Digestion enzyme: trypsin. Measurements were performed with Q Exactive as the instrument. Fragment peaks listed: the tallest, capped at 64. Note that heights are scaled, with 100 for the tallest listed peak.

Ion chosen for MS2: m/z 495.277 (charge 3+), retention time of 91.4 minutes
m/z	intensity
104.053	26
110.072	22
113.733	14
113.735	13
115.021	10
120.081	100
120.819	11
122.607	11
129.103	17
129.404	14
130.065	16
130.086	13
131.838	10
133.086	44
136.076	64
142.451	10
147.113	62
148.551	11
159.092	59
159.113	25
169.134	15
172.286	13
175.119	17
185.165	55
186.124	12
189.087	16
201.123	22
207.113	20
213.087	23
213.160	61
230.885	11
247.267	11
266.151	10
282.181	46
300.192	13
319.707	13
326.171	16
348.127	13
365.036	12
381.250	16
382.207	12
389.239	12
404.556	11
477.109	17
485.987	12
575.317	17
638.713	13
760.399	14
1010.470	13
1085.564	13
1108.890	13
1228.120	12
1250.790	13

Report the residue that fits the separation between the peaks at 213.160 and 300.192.
Gap of 87.032 observed, consistent with residue mass 87.032 for serine (S).

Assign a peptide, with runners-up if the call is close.
VLSVPDINAWIEK, 0.99

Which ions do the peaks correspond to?
y1-H2O: 129.10
y1-NH3: 130.09
y1: 147.11
W immonium: 159.09
a2: 185.17
b2: 213.16
b3-H2O: 282.18
b3: 300.19
internal-PDI: 326.17
b4-H2O: 381.25
y3: 389.24
y4: 575.32
y6: 760.40
y9: 1085.56